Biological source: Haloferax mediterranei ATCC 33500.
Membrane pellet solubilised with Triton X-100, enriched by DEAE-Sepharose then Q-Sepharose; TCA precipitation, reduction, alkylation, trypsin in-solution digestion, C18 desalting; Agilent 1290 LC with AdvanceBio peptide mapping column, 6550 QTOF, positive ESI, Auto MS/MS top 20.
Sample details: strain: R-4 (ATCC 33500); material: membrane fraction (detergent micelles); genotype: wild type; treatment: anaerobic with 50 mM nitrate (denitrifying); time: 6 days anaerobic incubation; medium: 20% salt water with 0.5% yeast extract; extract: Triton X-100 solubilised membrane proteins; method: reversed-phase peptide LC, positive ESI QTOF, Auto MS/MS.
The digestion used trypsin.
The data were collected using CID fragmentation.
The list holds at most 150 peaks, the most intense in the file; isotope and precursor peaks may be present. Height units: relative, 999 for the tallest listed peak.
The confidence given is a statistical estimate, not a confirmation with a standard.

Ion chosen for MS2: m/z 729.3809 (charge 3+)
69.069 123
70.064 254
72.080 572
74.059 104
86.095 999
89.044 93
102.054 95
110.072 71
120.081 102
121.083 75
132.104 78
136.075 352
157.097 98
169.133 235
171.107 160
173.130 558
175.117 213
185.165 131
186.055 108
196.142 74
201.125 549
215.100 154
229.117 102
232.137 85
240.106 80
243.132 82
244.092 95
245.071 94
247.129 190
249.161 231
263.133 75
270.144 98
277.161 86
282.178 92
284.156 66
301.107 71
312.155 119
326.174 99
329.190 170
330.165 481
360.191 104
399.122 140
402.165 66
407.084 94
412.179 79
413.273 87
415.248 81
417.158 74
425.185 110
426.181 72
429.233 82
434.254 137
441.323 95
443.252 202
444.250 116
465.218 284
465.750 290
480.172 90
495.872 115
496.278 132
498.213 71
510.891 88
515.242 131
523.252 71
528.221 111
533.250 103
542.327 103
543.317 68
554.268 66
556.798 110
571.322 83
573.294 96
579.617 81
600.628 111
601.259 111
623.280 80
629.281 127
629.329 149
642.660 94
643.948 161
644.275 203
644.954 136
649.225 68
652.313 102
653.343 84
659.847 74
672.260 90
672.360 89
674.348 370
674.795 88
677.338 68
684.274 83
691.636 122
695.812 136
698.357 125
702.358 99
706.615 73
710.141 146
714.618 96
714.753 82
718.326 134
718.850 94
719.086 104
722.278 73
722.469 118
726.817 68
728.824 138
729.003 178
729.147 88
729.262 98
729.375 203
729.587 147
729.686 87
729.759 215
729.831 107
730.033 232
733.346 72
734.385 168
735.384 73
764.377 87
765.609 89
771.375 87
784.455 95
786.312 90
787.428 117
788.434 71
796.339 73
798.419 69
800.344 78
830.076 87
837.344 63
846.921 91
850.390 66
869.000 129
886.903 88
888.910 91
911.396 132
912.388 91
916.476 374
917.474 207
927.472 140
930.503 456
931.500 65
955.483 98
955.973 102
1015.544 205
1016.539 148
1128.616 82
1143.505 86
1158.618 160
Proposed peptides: {"EK(carb)EALEDAVDLPVYELPGR": "65%", "(carb)-EKEALEDAVDLPVYELPGR": "20%"}
The peaks do not settle the modification site.
From protein: Translation initiation factor 6 (eif6, I3R0W0)
Protein positions: 77-95
Fragment matches, taking the likeliest candidate: 70.064 = immonium P, 72.080 = immonium V, 86.095 = immonium L/I, 102.054 = a1, 136.075 = immonium Y, 175.117 = y1, 232.137 = y2, 277.161 = y5-H2O++, 329.190 = y3, 360.191 = internal PVY, 412.179 = b3-H2O, 465.218 = b8++, 465.750 = y8++, 571.322 = y5, 677.338 = b12++, 734.385 = y6, 735.384 = y6 isotope, 911.396 = b8-H2O, 912.388 = b8-NH3, 930.503 = y8, 931.500 = y8 isotope, 1143.505 = b10, 1158.618 = y10